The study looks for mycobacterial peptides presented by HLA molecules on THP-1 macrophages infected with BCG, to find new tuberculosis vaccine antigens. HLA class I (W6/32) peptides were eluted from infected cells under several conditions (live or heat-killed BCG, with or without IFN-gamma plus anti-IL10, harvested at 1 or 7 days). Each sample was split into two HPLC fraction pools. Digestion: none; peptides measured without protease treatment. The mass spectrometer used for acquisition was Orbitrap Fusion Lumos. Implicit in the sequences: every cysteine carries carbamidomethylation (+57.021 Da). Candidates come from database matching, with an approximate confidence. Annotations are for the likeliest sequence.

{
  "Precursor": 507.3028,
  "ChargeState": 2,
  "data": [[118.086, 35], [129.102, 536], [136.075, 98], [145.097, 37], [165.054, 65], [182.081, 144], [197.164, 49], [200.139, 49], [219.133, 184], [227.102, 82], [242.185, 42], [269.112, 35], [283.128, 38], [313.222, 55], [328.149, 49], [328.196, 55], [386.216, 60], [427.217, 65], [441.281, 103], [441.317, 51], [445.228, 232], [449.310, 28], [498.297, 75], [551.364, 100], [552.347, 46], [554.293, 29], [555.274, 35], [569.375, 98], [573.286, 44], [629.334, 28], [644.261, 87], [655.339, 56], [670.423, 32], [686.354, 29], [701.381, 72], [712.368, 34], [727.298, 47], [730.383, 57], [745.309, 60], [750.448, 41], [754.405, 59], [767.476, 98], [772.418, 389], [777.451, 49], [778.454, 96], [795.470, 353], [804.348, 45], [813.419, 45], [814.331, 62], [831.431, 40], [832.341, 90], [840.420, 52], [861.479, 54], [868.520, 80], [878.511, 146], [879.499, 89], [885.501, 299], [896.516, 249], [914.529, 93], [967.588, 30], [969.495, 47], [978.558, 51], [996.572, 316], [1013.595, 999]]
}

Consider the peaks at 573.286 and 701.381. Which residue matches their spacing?
The step is 128.095; lysine (K) has residue mass 128.095 and matches it.

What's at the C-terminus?
Valine (V).

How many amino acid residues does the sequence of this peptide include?
Length: 9 residues.

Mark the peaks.
118.086 [y1 +V]; 219.133 [y2 +T]; 445.228 [y4 +PE]; 573.286 [y5 +Q]; 701.381 [y6 +K]; 772.418 [y7 +A]; 885.501 [y8 +L]; 242.185 [b2 +KL]; 313.222 [b3 +A]; 441.317 [b4 +K]; 569.375 [b5 +Q]; 795.470 [b7 +PE]; 896.516 [b8 +T]; 427.217 [y4-H2O]; 555.274 [y5-H2O]; 754.405 [y7-H2O]; 551.364 [b5-H2O]; 552.347 [b5-NH3]; 878.511 [b8-H2O]; 879.499 [b8-NH3]; 767.476 [a7]; 868.520 [a8]; 498.297 [prec-H2O^2+]; 1013.595 [prec]; 200.139 [internal AK]; 227.102 [internal PE]; 328.149 [internal PET]; 328.196 [internal AKQ]; 441.281 [internal LAKQ]

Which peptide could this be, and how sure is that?
KLAKQPETV, 99%

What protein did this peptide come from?
Mdm2-binding protein (MTBP, Q96DY7, Homo sapiens), residues 486 to 494.

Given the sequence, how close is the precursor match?
From the calculated m/z, 507.3031, an error of -0.6 ppm follows.

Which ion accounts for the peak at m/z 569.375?
The identity of the m/z 569.375 peak is b5: the first 5 residues (KLAKQ), charge 1+.